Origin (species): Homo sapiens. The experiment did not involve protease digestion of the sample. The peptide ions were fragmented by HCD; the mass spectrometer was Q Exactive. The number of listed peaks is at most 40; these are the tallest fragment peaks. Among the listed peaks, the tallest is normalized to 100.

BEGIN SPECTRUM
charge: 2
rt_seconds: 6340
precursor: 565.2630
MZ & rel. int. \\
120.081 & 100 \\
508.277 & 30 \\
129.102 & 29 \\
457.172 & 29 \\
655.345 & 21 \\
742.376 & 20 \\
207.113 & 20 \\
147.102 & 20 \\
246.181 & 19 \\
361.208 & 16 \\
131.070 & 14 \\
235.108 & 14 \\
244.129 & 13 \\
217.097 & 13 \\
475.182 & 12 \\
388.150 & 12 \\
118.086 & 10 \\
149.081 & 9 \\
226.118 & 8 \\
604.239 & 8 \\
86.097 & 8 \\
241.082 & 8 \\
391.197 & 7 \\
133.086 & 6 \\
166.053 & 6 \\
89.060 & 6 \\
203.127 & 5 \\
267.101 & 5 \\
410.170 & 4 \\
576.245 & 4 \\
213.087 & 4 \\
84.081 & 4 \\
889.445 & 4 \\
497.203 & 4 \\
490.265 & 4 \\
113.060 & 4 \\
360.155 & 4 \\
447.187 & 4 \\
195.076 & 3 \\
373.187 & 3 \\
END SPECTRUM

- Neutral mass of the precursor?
  By the relation M = (m/z − 1.00728) × 2, M is 1128.511 Da.

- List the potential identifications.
  (pyro)-QEFSFFDKV (confident, 99%)

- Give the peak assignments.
  K-17 immonium = 84.08, y1 = 118.09, F immonium = 120.08, int(FS-28) = 207.11, a2 = 213.09, int(FS-18) = 217.10, int(FS) = 235.11, b2 = 241.08, int(DK) = 244.13, y2 = 246.18, a3 = 360.16, y3 = 361.21, b3 = 388.15, int(FDK) = 391.20, int(FFD) = 410.17, a4 = 447.19, b4-18 = 457.17, b4 = 475.18, y4-18 = 490.27, int(SFFD) = 497.20, y4 = 508.28, b5-18 = 604.24, y5 = 655.35, y6 = 742.38, y7 = 889.45

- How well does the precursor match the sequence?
  Calc. m/z 565.2637, error -1.2 ppm.